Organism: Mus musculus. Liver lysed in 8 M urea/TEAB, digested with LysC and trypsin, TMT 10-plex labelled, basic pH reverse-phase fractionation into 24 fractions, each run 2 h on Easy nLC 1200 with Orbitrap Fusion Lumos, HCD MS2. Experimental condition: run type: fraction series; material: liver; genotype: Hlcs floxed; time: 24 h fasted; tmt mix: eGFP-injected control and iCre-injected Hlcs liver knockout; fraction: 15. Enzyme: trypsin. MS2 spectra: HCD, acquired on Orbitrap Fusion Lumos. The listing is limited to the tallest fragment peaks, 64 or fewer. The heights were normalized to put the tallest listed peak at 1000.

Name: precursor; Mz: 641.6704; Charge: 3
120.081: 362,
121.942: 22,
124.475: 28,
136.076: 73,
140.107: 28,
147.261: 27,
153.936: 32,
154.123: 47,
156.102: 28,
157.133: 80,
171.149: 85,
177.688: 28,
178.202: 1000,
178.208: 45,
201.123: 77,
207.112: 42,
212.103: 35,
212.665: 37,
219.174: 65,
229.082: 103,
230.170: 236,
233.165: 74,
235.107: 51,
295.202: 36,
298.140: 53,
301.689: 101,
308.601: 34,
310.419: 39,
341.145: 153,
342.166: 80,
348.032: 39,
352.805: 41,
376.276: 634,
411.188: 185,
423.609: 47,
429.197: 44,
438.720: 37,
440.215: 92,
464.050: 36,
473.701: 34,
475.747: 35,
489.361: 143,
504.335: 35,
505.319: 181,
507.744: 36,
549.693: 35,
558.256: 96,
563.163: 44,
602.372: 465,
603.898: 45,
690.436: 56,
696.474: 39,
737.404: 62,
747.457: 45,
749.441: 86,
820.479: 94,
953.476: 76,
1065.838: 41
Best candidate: [Acetyl]-ADLSFIEDAVAFPEK[TMT6plex]
Reliability: 0.99
Close rivals: none
PTMs: acetylation on the N-terminus and a TMT 6/10/11-plex tag on K15; Formula: C86[13C]4H136N17[15N]O28; Calculated mass: 1921.9876 Da; Mass error: +0.9 ppm; Protein: Carbonic anhydrase-related protein (Ca8, P28651); Species: Mus musculus; Observed mass: 1921.989 Da
Fragment ions:
- 376.276: y1
- 505.319: y2
- 602.372: y3
- 301.689: y3++
- 749.441: y4
- 820.479: y5
- 229.082: b2
- 342.166: b3
- 429.197: b4
- 411.188: b4-H2O
- 558.256: b5-H2O
- 201.123: int LS
- 207.112: int SF-CO
- 235.107: int SF
- 120.081: Imm-F
- 230.170: whole tag